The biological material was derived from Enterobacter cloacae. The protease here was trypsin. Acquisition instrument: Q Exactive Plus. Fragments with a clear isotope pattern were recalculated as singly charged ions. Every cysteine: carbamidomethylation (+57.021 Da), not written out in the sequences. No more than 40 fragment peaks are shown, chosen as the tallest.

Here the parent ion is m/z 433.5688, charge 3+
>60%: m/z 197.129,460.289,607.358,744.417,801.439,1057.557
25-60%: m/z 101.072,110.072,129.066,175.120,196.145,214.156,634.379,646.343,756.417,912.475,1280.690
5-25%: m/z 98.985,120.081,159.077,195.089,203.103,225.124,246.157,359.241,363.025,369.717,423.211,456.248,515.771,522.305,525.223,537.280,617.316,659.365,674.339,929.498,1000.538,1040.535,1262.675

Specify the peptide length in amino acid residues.
It has 12 residues.

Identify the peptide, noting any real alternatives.
QIGAQGHFTLAR
Probability correct: 0.99
Runners-up: nothing close

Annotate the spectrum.
607.358 [y5], 1057.557 [y10], 801.439 [y7], 744.417 [y6], 460.289 [y4], 912.475 [y8-NH3], 110.072 [imm H], 101.072 [a1], 129.066 [GA internal], 175.120 [y1], 214.156 [a2], 674.339 [b7-H2O], 537.280 [b6-H2O], 929.498 [y8], 456.248 [y8-H2O++], 120.081 [imm F], 359.241 [y3], 1040.535 [y10-NH3], 1000.538 [y9], 195.089 [GH internal], 246.157 [y2], 225.124 [b2-NH3]